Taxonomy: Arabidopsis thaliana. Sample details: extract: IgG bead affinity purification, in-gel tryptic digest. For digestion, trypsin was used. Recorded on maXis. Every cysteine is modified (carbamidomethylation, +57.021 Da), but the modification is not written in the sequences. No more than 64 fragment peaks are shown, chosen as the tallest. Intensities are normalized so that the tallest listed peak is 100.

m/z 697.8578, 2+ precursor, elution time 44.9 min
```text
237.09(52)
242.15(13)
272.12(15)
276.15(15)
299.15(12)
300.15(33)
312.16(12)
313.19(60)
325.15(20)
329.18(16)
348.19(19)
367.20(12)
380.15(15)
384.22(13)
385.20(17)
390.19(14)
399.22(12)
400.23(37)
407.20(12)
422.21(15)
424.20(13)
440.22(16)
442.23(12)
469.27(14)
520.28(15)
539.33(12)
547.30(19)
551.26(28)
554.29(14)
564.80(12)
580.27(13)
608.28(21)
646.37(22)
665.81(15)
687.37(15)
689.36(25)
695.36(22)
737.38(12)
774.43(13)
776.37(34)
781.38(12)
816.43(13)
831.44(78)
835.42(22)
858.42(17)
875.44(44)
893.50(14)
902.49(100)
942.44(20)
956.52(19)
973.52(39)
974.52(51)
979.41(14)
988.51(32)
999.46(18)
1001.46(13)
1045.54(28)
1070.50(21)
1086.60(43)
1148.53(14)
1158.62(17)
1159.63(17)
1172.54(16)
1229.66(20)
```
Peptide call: GDIHQGPAVLGLAM(+15.99) - 50% / GDIHQGPAVIGLAM(+15.99) - 50%
Observed mass: 1393.701 Da
Matched peaks (top candidate):
237.09  y_2
875.44  b_9
776.37  b_8
988.51  b_10
551.26  b_5
1045.54  b_11
689.36  p-NH3 2+
608.28  b_6
1229.66  b_13
1159.63  b_12 iso1
1158.62  b_12
858.42  b_9-NH3
520.28  y_5
407.20  y_4